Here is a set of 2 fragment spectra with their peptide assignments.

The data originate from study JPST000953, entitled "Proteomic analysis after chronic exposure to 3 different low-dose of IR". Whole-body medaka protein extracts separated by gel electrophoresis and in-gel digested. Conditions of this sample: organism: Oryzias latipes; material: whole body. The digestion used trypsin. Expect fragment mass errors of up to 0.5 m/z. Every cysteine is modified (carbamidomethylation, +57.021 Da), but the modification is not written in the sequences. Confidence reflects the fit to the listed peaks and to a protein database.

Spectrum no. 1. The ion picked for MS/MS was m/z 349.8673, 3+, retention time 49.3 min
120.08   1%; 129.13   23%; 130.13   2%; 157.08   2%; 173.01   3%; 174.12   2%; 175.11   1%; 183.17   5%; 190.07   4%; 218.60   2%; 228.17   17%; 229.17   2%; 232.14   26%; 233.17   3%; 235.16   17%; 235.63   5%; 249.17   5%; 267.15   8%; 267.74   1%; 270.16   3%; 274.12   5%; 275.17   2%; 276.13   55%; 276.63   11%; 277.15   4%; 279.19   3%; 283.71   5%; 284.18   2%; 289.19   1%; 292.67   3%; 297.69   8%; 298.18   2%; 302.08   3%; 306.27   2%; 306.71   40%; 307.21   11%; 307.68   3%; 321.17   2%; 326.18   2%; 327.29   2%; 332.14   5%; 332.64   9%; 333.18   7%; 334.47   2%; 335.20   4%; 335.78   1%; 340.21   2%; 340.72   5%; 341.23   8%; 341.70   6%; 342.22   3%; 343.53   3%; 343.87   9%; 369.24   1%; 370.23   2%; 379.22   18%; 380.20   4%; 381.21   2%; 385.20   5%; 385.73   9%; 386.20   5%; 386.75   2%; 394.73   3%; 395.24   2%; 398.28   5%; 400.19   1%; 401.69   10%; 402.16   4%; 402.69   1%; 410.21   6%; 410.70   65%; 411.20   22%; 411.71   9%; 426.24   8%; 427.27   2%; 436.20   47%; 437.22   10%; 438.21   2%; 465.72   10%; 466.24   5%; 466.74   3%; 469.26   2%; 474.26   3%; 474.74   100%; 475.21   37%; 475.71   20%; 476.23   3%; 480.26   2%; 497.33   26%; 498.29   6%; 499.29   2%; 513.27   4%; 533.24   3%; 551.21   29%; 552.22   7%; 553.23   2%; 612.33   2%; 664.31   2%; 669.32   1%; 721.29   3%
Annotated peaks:
b2: 228.17
y2: 232.14
b5(2+): 249.17
y5(2+): 276.13
b6(2+): 306.71
y6(2+): 332.64
b7(2+): 335.20
precursor-18(3+): 343.87
y3: 379.22
y3 13C: 380.20
y8(2+): 410.70
y4: 436.20
y9(2+): 474.74
b5: 497.33
b5 13C: 498.29
y5: 551.21
y5 13C: 552.22
y7: 721.29
Leading candidate: VKVGIN(deam)GFGR
Confidence: firm, 99%
Error: -6.9 ppm
Order taken from the database: G9-R10

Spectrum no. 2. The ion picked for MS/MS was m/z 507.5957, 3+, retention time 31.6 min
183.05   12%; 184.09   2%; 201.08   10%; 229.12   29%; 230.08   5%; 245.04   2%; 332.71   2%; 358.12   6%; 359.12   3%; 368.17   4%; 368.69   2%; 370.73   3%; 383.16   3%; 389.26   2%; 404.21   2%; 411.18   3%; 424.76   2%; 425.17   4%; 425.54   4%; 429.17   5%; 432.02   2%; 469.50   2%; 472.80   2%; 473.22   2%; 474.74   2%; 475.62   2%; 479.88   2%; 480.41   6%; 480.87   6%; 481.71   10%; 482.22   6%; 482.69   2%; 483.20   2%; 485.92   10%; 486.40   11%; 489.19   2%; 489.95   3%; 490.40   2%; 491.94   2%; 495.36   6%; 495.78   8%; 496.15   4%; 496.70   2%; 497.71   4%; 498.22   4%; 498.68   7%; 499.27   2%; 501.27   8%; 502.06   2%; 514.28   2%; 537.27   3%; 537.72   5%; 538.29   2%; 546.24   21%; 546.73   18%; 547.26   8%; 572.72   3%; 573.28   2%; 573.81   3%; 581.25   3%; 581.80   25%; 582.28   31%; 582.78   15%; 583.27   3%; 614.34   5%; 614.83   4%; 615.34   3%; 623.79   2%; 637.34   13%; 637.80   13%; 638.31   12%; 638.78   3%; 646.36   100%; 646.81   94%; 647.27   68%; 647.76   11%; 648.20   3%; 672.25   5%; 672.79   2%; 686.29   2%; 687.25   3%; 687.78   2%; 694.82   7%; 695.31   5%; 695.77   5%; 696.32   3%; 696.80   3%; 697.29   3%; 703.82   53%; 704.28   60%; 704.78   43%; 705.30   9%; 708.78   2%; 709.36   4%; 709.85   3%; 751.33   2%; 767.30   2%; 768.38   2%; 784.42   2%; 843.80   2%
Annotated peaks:
a2: 201.08
b2: 229.12
b3: 358.12
y4: 389.26
b4: 429.17
y9(2+): 481.71
precursor-18(3+): 501.27
y10(2+): 546.24
y11(2+): 582.28
y12-18(2+): 637.34
y12(2+): 646.81
b6: 672.25
y13(2+): 704.28
Leading candidate: LDEAENLAM(ox)KGGKK isolated at M+1
Confidence: firm, 99%
Order taken from the database: L7-K10, G11-K14